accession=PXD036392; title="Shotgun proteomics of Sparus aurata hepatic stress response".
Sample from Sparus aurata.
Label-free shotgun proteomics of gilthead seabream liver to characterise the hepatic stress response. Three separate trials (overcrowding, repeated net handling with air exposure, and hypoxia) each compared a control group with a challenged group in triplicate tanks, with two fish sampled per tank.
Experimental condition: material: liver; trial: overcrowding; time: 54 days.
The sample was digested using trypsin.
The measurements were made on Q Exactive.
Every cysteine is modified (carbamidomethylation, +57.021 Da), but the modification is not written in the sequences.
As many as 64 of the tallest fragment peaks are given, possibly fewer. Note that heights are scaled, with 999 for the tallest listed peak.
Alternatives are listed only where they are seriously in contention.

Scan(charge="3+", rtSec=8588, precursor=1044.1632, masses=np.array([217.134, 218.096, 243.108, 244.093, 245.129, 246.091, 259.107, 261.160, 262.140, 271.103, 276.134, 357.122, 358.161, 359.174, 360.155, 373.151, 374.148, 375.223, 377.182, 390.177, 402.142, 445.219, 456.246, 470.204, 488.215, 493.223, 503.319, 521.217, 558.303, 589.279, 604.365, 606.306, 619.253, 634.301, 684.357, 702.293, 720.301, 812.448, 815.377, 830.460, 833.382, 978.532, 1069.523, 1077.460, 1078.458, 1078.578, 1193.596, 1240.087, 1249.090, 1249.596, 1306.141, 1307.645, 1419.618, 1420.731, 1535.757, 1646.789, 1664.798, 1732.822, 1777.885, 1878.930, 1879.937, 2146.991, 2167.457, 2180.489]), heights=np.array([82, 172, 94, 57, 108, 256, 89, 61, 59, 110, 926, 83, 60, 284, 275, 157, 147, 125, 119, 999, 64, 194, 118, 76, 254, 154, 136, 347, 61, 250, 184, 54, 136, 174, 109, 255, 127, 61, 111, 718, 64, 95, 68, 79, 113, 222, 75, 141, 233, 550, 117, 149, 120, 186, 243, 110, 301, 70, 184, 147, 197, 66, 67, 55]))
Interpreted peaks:
ion	m/z
y2 +DK	262.140
y3 +L	375.223
y4 +K	503.319
y5 +T	604.365
y7 +PE	830.460
y9 +TF	1078.578
y10 +D	1193.596
y11 +N	1307.645
y12 +L	1420.731
y13 +D	1535.757
y14 +E	1664.798
y15 +I	1777.885
y16 +T	1878.930
y18(2+) +QM	1069.523
y21(2+) +PFD	1249.090
b2 +FQ	276.134
b3 +N	390.177
b4 +M	521.217
b5 +I	634.301
y7-H2O	812.448
y14-H2O	1646.789
y21-H2O(2+)	1240.087
b2-NH3	259.107
b3-NH3	373.151
a4	493.223
a5	606.306
int(PF-CO)	217.134
int(NM-CO)	218.096
int(QN)	243.108
int(DQ)	244.093
int(PF)	245.129
int(NM)	246.091
int(IED)	358.161
int(NMI)	359.174
int(PFD)	360.155
int(QNM)	374.148
int(PETK)	456.246
int(PFDQ)	488.215
int(PFDQM)	619.253
int(PETKLD)	684.357
int(PFDQMT)	720.301
y21(2+) 13C	1249.596
y16 13C	1879.937
Candidate sequences:
1. FQNMIPFDQMTIEDLNDTFPETKLDK (confidence 0.99)
Elemental formula: C139H212N32O46S2
Calculated monoisotopic mass: 3129.4675 Da
Backbone bonds with an ion: 18 of 25
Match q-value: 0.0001
Neutral mass: 3129.468 Da